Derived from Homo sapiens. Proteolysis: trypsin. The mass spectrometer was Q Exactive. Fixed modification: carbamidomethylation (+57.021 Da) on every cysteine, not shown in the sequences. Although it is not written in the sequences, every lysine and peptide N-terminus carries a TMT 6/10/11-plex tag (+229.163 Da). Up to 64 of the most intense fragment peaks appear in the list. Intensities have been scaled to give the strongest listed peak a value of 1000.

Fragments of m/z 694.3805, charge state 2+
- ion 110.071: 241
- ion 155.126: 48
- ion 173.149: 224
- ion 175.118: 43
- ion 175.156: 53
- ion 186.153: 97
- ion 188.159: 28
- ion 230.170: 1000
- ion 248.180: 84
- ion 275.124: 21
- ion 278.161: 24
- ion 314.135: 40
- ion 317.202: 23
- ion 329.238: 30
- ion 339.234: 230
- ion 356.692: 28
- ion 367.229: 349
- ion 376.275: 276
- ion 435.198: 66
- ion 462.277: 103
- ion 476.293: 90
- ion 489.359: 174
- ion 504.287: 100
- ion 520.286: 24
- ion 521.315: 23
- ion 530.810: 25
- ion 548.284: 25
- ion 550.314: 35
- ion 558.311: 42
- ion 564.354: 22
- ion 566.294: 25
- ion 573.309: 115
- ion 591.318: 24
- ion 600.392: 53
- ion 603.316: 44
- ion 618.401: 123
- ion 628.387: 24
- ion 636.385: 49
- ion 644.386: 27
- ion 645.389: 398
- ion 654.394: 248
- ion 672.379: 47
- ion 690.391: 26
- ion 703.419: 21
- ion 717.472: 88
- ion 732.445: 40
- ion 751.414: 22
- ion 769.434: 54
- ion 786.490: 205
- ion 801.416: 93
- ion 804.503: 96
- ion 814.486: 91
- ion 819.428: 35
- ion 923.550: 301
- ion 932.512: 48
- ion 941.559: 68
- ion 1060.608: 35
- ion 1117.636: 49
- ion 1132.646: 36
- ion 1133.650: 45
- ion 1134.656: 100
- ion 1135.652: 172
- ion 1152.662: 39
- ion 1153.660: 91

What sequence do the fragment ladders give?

The precursor sits at m/z 694.3805 with charge 2+, so the neutral mass is 1386.746 Da.

The y-ion series, read from the C-terminus, with a start of 19.018 (water plus a proton):
y1 376.275: +357.257 = K(+229.16)
y2 489.359: +113.084 = L/I
y3 618.401: +129.042 = E
y4 717.472: +99.071 = V
From the final y ion to the whole peptide (MH+): 670.28 = an unread stretch

From the N-terminus, the b series, with one proton (1.007) as its origin:
b1 367.229: +366.222 = H with the terminal +229.16
b2 504.287: +137.058 = H

b 504.287 plus y 717.472 differs from the neutral mass plus two protons by 167.00 = S(+79.97)

The peptide comes out as HHS[Phospho]VEIK, calculated mass 1386.743 Da. The masses do not tell L from I, so that choice is not read from the ladders.

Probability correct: 0.99
Fragment assignments: y1 (376.275) | y2 (489.359) | y3 (618.401) | y4 (717.472) | b1 (367.229) | b2 (504.287) | y3-H2O (600.392) | y5-H3PO4 (786.490) | y6-H3PO4 (923.550) | y6-H3PO4++ (462.277) | b3-H3PO4 (573.309) | b4-H3PO4 (672.379) | b5-H3PO4 (801.416) | a1 (339.234) | a2 (476.293) | parent-H3PO4++ (645.389) | immonium H (110.071) | intact tag (230.170)